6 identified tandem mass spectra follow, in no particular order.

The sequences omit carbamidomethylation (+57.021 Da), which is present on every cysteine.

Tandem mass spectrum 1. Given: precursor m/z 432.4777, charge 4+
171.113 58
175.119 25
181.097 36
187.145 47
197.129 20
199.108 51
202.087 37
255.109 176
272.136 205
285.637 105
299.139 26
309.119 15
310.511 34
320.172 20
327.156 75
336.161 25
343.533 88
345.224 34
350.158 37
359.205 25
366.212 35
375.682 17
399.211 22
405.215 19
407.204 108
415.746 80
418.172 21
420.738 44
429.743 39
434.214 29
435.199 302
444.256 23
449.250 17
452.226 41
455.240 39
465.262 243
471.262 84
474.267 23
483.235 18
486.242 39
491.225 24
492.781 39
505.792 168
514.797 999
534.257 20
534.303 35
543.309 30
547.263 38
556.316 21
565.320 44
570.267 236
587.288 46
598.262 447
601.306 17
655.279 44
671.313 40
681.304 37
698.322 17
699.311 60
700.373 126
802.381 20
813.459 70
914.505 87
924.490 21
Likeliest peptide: DRYYTPTISRERAV - near certain
Protein match: Proteasome subunit beta type-2 (Psmb2, Q9R1P3); Measured neutral mass: 1725.882 Da
Labelled peaks:
171.113 y2-H2O
181.097 internal TP-H2O
199.108 internal TP
255.109 b2-NH3
272.136 b2
320.172 internal RY
343.533 y9(3+)
345.224 y3
350.158 b5(2+)
359.205 y6(2+)
407.204 a3
415.746 y7(2+)
418.172 b3-NH3
435.199 b3
474.267 y4
483.235 internal RYY
505.792 y9-H2O(2+)
514.797 y9(2+)
556.316 y10-H2O(2+)
565.320 y10(2+)
570.267 a4
598.262 b4
671.313 a5
681.304 b5-H2O
699.311 b5
700.373 y6-NH3
813.459 y7-NH3
914.505 y8-NH3

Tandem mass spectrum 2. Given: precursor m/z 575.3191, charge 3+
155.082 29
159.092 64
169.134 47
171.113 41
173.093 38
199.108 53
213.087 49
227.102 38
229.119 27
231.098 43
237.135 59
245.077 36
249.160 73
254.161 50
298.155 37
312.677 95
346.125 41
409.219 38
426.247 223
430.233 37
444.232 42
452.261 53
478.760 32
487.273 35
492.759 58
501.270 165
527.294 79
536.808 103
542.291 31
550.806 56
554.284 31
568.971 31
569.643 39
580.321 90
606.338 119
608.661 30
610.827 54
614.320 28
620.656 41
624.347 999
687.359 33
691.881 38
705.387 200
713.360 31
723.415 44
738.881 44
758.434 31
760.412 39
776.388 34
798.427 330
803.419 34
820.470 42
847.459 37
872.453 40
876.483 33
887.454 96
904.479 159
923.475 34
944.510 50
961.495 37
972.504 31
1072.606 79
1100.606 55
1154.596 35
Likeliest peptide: KWVRYNGPVPTPRPG - near certain
Protein match: Semaphorin-4D (Sema4d, O09126); Measured neutral mass: 1722.935 Da
Labelled peaks:
155.082 y2-H2O
159.092 imm W
171.113 internal PT-CO
173.093 y2
199.108 internal PT
254.161 internal PR
298.155 b2-NH3
312.677 y6(2+)
409.219 y4-NH3
426.247 y4
444.232 b7-NH3(2+)
452.261 internal PTPR
492.759 b8-NH3(2+)
501.270 b8(2+)
527.294 y5
542.291 b9-NH3(2+)
550.806 b9(2+)
569.643 parent-NH3(3+)
606.338 y6-H2O
624.347 y6
705.387 y13(2+)
723.415 y7
798.427 y14(2+)
820.470 y8
847.459 b6
876.483 a7
887.454 b7-NH3
904.479 b7
1072.606 a9
1100.606 b9
1154.596 y11

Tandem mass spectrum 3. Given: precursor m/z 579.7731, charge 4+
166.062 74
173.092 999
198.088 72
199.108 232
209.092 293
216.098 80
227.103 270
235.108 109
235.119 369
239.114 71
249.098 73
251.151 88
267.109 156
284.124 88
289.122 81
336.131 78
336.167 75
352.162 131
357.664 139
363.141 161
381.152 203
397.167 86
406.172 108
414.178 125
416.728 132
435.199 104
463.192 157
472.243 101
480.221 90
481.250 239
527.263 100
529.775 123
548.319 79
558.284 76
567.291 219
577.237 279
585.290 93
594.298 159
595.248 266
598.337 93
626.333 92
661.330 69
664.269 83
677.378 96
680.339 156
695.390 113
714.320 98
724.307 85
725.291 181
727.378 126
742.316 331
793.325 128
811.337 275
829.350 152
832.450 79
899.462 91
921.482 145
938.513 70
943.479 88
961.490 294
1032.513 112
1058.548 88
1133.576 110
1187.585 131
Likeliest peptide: QDHVDFSQPEPHTVLFHEPG - very likely
Protein match: Semaphorin-7A (Sema7a, Q9QUR8); Measured neutral mass: 2315.063 Da
Labelled peaks:
173.092 y2
199.108 internal PE-CO
209.092 internal PE-H2O
216.098 a2
227.103 internal PE
235.108 internal FS
235.119 internal PH
239.114 internal HT
249.098 internal HE-H2O
267.109 internal HE
284.124 y3-H2O
289.122 b5-H2O(2+)
336.167 internal PHT
352.162 internal DHV
363.141 b3-H2O
381.152 b3
406.172 b7-H2O(2+)
414.178 internal FHE
463.192 b4-NH3
480.221 b4
527.263 internal LFHE
548.319 internal PHTVL
558.284 y10-H2O(2+)
567.291 y10(2+)
577.237 b5-H2O
595.248 b5
661.330 internal PEPHTV
680.339 y12(2+)
695.390 internal PHTVLF
714.320 a6
724.307 b6-H2O
725.291 b6-NH3
742.316 b6
811.337 b7-H2O
829.350 b7
899.462 y8
1133.576 y10

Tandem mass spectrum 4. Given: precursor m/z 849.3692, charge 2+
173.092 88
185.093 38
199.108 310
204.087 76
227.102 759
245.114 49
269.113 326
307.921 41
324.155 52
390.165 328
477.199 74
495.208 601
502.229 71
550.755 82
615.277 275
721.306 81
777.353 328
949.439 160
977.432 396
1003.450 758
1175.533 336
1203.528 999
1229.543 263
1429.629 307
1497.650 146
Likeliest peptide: AEPSYRGSEPEPEYS - very likely
Protein match: Src substrate cortactin (Cttn, Q60598); Measured neutral mass: 1696.724 Da
Labelled peaks:
173.092 a2
185.093 internal PS
199.108 internal EP-CO
227.102 internal EP
269.113 y2
324.155 internal PEP
390.165 internal PEY
477.199 y4-H2O
495.208 y4
721.306 y6
949.439 a9
977.432 b9
1175.533 a11
1203.528 b11
1429.629 b13
1497.650 y13

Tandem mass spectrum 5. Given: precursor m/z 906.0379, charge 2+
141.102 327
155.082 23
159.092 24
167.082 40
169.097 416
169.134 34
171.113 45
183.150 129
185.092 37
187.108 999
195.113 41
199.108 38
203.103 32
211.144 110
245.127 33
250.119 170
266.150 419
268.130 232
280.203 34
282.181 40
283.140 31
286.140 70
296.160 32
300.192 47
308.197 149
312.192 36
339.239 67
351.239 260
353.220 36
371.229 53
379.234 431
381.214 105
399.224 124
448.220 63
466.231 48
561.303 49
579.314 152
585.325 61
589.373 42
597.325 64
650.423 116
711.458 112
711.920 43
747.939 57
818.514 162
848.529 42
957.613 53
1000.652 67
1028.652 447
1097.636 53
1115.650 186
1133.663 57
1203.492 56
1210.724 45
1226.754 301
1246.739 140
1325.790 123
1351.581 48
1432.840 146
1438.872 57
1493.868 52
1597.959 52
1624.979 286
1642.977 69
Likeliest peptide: APPLPIKTPIPTPSTLPA - near certain
Measured neutral mass: 1810.061 Da
Labelled peaks:
141.102 a2
167.082 internal PS-H2O
169.097 b2
171.113 internal TP-CO
183.150 internal PL-CO
185.092 internal PS
187.108 y2
195.113 internal PP
199.108 internal TP
211.144 internal PL
266.150 b3
268.130 internal TPS-H2O
282.181 y3-H2O
286.140 internal TPS
296.160 internal PTP
300.192 y3
308.197 internal PPL
312.192 internal TPI
339.239 internal PIK
351.239 a4
379.234 b4
399.224 internal PSTL
585.325 y6
589.373 b6
597.325 internal PTPSTL
650.423 internal PLPIKT
747.939 b15-NH3(2+)
818.514 b8
1000.652 a10
1028.652 b10
1226.754 b12
1432.840 y14
1493.868 b15-H2O
1624.979 b16
1642.977 y16

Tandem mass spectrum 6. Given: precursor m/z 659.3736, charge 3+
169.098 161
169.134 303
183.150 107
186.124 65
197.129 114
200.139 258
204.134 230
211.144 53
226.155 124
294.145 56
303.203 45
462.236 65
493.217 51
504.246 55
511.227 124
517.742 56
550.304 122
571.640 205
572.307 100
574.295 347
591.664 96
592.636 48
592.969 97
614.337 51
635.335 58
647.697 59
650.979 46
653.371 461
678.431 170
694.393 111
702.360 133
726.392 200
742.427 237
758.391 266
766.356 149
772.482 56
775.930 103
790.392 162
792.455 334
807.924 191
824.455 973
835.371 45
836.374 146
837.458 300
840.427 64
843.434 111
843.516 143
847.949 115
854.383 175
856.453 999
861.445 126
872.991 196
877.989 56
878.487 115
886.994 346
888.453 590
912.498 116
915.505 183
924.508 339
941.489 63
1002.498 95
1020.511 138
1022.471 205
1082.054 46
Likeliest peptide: LTNDRYVASLAARNKVGK - very likely
Protein match: Interleukin-6 receptor subunit beta (Il6st, Q00560); Measured neutral mass: 1975.099 Da
Labelled peaks:
186.124 y2-H2O
197.129 b2-H2O
204.134 y2
303.203 y3
653.371 parent-H2O(3+)
772.482 y7
837.458 b15(2+)
843.516 y8
877.989 b16-H2O(2+)
878.487 b16-NH3(2+)
886.994 b16(2+)
915.505 b17(2+)
1002.498 b9-H2O
1020.511 b9

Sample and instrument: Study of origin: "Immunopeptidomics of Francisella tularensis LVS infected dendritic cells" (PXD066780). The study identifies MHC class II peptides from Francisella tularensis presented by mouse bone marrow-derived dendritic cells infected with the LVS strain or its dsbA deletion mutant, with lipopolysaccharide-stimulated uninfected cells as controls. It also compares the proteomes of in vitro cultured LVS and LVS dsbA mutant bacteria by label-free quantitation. No protease step here; the peptides were measured undigested. MS/MS acquired on Q Exactive.